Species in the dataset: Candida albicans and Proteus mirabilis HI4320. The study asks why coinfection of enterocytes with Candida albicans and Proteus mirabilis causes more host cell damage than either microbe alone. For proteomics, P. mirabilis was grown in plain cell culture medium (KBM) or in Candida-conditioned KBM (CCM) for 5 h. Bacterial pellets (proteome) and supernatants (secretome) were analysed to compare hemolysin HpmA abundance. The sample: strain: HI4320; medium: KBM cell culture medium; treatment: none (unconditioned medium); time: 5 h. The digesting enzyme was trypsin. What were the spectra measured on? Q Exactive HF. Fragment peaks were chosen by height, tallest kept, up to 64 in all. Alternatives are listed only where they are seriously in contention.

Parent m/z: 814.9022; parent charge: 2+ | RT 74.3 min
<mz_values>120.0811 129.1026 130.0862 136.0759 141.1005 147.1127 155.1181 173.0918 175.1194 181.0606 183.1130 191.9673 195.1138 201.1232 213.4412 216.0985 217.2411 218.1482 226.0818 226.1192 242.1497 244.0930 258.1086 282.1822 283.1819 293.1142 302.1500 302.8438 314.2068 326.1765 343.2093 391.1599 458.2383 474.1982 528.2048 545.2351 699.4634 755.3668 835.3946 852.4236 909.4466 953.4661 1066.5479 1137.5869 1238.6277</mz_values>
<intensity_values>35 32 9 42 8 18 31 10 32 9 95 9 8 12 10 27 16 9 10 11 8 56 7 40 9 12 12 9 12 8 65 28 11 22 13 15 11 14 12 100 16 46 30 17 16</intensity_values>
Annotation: {"175.12": "y1 +R", "343.21": "y3 +AP", "458.24": "y4 +D", "755.37": "y7 +PAE", "852.42": "y8 +P", "953.47": "y9 +T", "1066.55": "y10 +I", "1137.59": "y11 +A", "1238.63": "y12 +T", "244.09": "b2 +NE", "391.16": "b3 +F", "326.18": "y3-17", "835.39": "y8-17", "226.08": "b2-18", "474.20": "b4-18", "545.24": "b5-18", "216.10": "a2", "173.09": "int. TA", "195.11": "int. PP", "120.08": "imm(F)"}
Best match: NEFTAITPPAEDAPR
Certainty: 0.99
Alternative assignments: nothing close
Molecular formula: C71H109N19O25
Explained intensity: 55%
Bond coverage: 10 of 14
Precursor neutral mass: 1627.790 Da